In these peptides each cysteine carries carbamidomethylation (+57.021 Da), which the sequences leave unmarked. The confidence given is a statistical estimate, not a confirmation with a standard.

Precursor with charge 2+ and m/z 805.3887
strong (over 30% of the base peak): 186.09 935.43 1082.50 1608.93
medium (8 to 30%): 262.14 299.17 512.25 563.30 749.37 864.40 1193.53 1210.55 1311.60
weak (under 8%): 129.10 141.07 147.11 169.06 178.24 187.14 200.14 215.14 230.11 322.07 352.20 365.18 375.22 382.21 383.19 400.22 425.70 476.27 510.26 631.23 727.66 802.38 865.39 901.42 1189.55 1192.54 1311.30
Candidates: {"ANLTQFADGESTIDK": "75%", "ANLTQFADGESTLDK": "25%"}
Mass alone cannot separate the I and L versions.
Precursor neutral mass: 1608.763 Da
Peak assignments under the best match: 1082.50 (y10); 186.09 (b2); 935.43 (y9); 749.37 (y7); 1193.53 (y11-NH3); 1311.60 (y12); 864.40 (y8); 563.30 (y5); 299.17 (b3); 262.14 (y2); 1210.55 (y11); 169.06 (b2-NH3); 230.11 (int(TQ)); 400.22 (b4); 382.21 (b4-H2O); 1192.54 (y11-H2O); 375.22 (y3); 383.19 (b4-NH3); 215.14 (int(LT)); 147.11 (y1); 129.10 (y1-H2O); 510.26 (b5-H2O); 476.27 (y4); 187.14 (int(LT-CO))

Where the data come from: Species in the dataset: Spodoptera frugiperda and Trichoplusia ni. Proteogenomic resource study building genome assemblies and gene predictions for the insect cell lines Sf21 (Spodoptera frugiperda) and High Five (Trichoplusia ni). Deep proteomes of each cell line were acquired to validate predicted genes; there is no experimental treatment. Conditions of this sample: strain: High Five; material: cells; extract: tryptic peptides, high pH reversed-phase prefractionated; method: MaxQuant Andromeda peak list, HCD FTMS. The enzyme used for digestion was trypsin. Fragment peaks have been charge-reduced to 1+ wherever their charge could be determined.